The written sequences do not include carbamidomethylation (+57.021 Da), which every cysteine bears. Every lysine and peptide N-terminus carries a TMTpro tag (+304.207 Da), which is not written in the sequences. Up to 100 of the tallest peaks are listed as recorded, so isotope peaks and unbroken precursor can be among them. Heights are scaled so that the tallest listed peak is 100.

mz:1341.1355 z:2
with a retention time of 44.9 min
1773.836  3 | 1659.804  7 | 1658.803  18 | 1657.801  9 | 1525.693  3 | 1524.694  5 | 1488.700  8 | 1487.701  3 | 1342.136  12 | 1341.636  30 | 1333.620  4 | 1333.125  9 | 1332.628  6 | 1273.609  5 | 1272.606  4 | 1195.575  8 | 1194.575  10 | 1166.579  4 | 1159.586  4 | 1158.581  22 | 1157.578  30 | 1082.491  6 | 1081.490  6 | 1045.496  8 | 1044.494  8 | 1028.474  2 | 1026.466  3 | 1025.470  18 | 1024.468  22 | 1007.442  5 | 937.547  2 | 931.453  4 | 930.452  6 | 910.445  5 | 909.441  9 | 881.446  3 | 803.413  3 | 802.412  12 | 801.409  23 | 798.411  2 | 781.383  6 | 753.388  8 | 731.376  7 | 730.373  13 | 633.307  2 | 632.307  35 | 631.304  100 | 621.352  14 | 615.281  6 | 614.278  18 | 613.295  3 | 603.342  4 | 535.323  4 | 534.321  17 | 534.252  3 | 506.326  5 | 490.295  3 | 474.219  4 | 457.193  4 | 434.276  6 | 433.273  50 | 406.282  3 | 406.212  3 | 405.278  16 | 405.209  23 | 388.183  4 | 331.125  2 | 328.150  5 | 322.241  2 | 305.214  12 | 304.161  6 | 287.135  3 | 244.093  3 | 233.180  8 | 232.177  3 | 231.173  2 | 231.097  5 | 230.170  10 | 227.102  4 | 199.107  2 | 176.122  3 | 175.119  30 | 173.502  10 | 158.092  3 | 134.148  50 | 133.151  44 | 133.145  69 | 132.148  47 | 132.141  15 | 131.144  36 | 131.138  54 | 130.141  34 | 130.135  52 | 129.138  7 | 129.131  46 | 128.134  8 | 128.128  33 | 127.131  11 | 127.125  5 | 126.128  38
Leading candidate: QTSCQDGLSQDLNEAVPETER
Conf.: 99%
Competing matches: nothing close
Modified residues: only the fixed ones
Precursor error: -0.2 ppm
Explained intensity: 93%
Backbone bonds with an ion: 19 of 20
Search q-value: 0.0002
Protein's organism: Rattus norvegicus
Precursor neutral mass: 2680.256 Da
Residues the ladder does not order: S9-Q10
Annotation:
mz,ion
631.304,y(5)
133.145,reporter
131.138,reporter
130.135,reporter
433.273,b(1)
134.148,reporter
132.148,reporter
129.131,reporter
133.151,reporter
126.128,reporter
131.144,reporter
632.307,y(5) isotope
130.141,reporter
128.128,reporter
175.119,y(1)
1157.578,y(10)
801.409,y(7)
405.209,y(3)
1158.581,y(10) isotope
1024.468,b(6)
1658.803,y(15) isotope
1025.470,b(6) isotope
614.278,y(5)-NH3
534.321,b(2)
405.278,a(1)
132.141,reporter
621.352,b(3)
730.373,y(6)
305.214,whole tag
802.412,y(7) isotope
127.131,reporter
1194.575,b(8)
1657.801,y(15)
909.441,b(5)
1333.125,precursor-NH3 2+ isotope
753.388,a(4)
128.134,reporter
1195.575,b(8) isotope
1045.496,y(9) isotope
1044.494,y(9)
731.376,y(6) isotope
1659.804,y(15) 2nd isotope
129.138,reporter
434.276,b(1) isotope
930.452,y(8)
304.161,y(2)
781.383,b(4)
1082.491,b(7) isotope
1081.490,b(7)
615.281,y(5)-NH3 isotope
1332.628,precursor-NH3 2+
506.326,a(2)
328.150,int(PET)
1273.609,y(11) isotope
1007.442,b(6)-NH3
1524.694,b(11)
231.097,int(ET)
910.445,b(5) isotope
127.125,reporter
603.342,b(3)-H2O
1166.579,a(8)
457.193,int(PETE)
1333.620,precursor-NH3 2+ 2nd isotope
931.453,y(8) isotope
227.102,int(PE)
535.323,b(2) isotope
1159.586,y(10) 2nd isotope
1272.606,y(11)
388.183,y(3)-NH3
1525.693,b(11) isotope
406.212,y(3) isotope
1026.466,b(6) 2nd isotope
158.092,y(1)-NH3
287.135,y(2)-NH3
534.252,y(4)
1487.701,y(13)
803.413,y(7) 2nd isotope
176.122,y(1) isotope
881.446,a(5)
406.282,a(1) isotope
244.093,int(QD)
613.295,y(5)-H2O
199.107,int(PE-CO)
331.125,int(SQD)
633.307,y(5) 2nd isotope

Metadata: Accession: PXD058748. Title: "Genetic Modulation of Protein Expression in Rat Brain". The sample was prepared from Rattus norvegicus. Recorded for this sample: material: whole brain. Digestion of the proteins employed trypsin. Acquisition: HCD on Orbitrap Fusion.